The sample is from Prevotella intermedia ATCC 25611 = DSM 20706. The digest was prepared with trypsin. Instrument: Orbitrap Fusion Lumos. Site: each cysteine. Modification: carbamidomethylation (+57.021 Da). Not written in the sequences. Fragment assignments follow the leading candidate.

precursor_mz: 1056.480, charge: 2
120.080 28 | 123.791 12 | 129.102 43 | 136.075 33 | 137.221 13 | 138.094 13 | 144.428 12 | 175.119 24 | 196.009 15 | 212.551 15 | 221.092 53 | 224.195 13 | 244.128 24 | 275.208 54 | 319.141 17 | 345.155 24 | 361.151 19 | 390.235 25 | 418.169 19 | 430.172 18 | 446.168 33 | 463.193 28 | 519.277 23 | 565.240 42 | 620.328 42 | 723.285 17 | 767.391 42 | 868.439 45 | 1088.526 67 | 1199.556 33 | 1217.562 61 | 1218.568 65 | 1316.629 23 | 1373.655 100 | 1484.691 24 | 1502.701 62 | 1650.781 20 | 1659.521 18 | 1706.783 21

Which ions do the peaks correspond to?
275.21 is y2 +KK; 390.24 is y3 +D; 519.28 is y4 +E; 620.33 is y5 +T; 767.39 is y6 +F; 868.44 is y7 +T; 1088.53 is y9 +GY; 1217.56 is y10 +E; 1316.63 is y11 +V; 1373.66 is y12 +G; 1502.70 is y13 +E; 1706.78 is y15 +GF; 221.09 is b2 +YG; 463.19 is b5 +ANG; 129.10 is y1-H2O; 1199.56 is y10-H2O; 1484.69 is y13-H2O; 446.17 is b5-NH3; 244.13 is DK internal; 319.14 is NGF internal; 120.08 is imm. F; 136.08 is imm. Y; 1218.57 is y10 iso1

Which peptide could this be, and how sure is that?
YGANGFEGVEGYTFTEDKK
Confidence: 0.99
Alternatives: n/a

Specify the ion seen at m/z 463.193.
The signal at m/z 463.193 is annotated b5: the first 5 residues (YGANG), charge 1+.